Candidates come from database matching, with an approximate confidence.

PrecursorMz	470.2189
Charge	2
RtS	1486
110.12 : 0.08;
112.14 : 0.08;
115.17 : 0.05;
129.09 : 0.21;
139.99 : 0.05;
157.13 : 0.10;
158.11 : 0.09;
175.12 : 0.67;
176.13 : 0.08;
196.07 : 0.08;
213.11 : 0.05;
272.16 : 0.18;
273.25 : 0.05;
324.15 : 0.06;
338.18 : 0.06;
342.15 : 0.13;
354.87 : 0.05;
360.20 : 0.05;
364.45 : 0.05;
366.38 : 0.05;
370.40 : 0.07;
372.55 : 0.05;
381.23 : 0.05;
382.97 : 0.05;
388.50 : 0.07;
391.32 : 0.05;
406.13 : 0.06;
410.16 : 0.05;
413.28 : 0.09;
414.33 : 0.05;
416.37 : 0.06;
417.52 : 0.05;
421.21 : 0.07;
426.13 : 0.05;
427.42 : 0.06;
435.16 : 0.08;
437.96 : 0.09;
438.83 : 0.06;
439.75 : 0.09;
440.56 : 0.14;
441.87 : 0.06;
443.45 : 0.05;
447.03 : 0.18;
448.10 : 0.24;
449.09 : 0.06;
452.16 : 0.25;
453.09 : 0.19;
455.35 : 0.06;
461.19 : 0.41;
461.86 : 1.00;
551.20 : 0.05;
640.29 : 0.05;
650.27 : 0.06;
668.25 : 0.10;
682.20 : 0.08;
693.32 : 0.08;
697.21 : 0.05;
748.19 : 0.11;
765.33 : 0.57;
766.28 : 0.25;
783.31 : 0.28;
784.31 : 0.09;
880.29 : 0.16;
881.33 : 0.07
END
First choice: RTMSSSDR
Match probability: 99%
Molecular formula: C34H62N14O15S | Monoisotopic mass: 938.4240 Da | Matched intensity: 38% | Backbone bonds with an ion: 5 of 7 | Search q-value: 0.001 | Protein: Transcription initiation factor IIB (Gtf2b, P62915) | Location: 105-112 | Protein's organism: Mus musculus | Precursor neutral mass: 938.423 Da | Residues the ladder does not order: none
Explained peaks:
| m/z | ion |
|---|---|
| 175.12 | y1 +R |
| 551.20 | y5 |
| 682.20 | y6 +M |
| 783.31 | y7 +T |
| 650.27 | b6 |
| 765.33 | b7 +D |
| 157.13 | y1-H2O |
| 272.16 | y2-H2O |
| 360.20 | y3-NH3 |
| 748.19 | b7-NH3 |
| 129.09 | a1 |
| 461.19 | precursor-H2O^2+ |
| 766.28 | b7 M+1 |
| 784.31 | y7 M+1 |

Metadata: Origin (species): Mus musculus. The study asks how the piRNA-guided protein MIWI2 directs de novo DNA methylation of young transposable elements in male foetal germ cells. Anti-HA affinity purifications from foetal testes of mice carrying HA-tagged SPOCD1 were compared with the same purification from wild-type testes to find SPOCD1-associated proteins, with lysates treated with benzonase. Recorded for this sample: material: foetal testis; time: embryonic day 16.5; genotype: Spocd1 HA-tagged (Spocd1HA/+); treatment: benzonase; extract: anti-HA immunoprecipitation. enzyme=trypsin. Spectra from Orbitrap Fusion Lumos, fragmentation method HCD. Fragment tolerance: 0.5 m/z.